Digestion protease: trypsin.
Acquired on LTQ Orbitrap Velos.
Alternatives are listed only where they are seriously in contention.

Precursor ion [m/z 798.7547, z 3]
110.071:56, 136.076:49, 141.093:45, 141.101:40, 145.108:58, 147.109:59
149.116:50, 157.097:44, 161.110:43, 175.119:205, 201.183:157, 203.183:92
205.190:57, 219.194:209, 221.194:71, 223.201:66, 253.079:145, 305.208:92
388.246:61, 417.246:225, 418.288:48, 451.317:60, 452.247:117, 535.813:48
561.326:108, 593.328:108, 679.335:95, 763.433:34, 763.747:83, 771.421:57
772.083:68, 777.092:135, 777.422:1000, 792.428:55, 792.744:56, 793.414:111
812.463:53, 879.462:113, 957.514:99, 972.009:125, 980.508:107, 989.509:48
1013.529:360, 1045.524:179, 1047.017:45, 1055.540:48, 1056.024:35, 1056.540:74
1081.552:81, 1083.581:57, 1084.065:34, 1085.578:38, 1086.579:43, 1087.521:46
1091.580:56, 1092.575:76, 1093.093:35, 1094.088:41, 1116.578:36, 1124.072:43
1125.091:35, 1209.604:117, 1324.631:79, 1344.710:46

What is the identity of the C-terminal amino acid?
Arginine [R].

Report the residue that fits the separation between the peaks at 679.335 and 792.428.
Observed difference: 113.093. Matching residue: leucine or isoleucine (L/I). Residue mass: 113.084.

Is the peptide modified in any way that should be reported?
Yes, it is modified: an iTRAQ 8-plex tag on the N-terminus, oxidation on M1 and an iTRAQ 8-plex tag on K3.

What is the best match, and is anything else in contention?
[iTRAQ8plex]-M[Oxidation]WK[iTRAQ8plex]DQTTSIFDLER
Estimated probability: 0.99
Lower-ranked matches: -

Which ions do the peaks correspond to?
y1	175.119
y3	417.246
b1	452.247
b3²⁺	535.813
b4²⁺	593.328
y5	679.335
prec-CH4SO³⁺	777.422
y6	792.428
prec-H2O³⁺	792.744
b8-NH3²⁺	793.414
y7	879.462
y13²⁺	972.009
y8	980.508
b11²⁺	989.509
y9	1081.552
y10	1209.604
y11	1324.631

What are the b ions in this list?
b1, b3, b4 and b11.

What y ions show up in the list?
y1, y3, y5, y6, y7, y8, y9, y10, y11 and y13.

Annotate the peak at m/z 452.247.
The signal at m/z 452.247 is annotated b1: the first residue (M), charge 1+.

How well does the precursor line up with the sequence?
theoretical_mz=798.7576; error=-3.7 ppm.